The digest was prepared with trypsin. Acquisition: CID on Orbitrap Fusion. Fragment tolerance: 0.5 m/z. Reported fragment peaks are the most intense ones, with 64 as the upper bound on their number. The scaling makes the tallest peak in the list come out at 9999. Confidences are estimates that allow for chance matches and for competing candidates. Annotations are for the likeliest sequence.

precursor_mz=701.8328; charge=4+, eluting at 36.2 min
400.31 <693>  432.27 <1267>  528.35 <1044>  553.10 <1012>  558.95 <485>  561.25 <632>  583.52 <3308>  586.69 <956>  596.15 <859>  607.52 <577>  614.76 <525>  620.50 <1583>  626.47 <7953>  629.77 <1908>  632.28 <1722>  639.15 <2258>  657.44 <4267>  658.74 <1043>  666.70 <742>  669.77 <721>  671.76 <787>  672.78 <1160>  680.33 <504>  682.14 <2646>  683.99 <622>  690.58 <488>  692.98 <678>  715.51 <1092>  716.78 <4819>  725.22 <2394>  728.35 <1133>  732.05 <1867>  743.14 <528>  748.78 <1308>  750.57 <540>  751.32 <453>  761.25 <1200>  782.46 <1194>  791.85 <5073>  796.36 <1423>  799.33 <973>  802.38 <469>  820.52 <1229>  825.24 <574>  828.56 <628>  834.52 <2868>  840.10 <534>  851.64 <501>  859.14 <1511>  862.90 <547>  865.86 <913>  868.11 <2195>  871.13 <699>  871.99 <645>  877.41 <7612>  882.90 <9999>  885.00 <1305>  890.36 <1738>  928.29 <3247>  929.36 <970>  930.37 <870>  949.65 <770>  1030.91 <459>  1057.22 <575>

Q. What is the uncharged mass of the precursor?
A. By the relation M = (m/z − 1.00728) × 4, M is 2803.302 Da.

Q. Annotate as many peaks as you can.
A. {"432.27": "y3 +QER", "561.25": "y4 +E", "632.28": "y5 +A", "761.25": "y6 +E", "890.36": "y7 +E", "732.05": "y12^2+", "796.36": "y13^2+ +E", "583.52": "y14^3+ +R", "626.47": "y15^3+ +E", "716.78": "y18^3+ +AAE", "400.31": "b2 +(tmt)-GL", "528.35": "b3 +Q", "657.44": "b4 +E", "728.35": "b5 +A", "799.33": "b6 +A", "928.29": "b7 +E", "715.51": "b11^2+", "553.10": "b13^3+ +AR", "596.15": "b14^3+ +E", "682.14": "b16^3+ +EE", "725.22": "b17^3+ +E", "748.78": "b18^3+ +A", "791.85": "b19^3+ +E", "877.41": "b21^3+ +QE", "782.46": "b6-17", "639.15": "b15^3+ or b4-18", "929.36": "b7 13C"}

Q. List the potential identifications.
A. (tmt)-GLQEAAEERESAREEEEAEQER (confident)

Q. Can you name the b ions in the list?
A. b2, b3, b4, b5, b6, b7, b11, b13, b14, b16, b17, b18, b19 and b21.

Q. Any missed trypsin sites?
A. 2 altogether: after R9 and R13.

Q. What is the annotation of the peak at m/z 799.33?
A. The peak at m/z 799.33 is the ion b6, which here means the first 6 residues (GLQEAA), charge 1+.

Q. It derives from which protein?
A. Neurosecretory protein VGF (VGF, O15240), residues 350 to 371.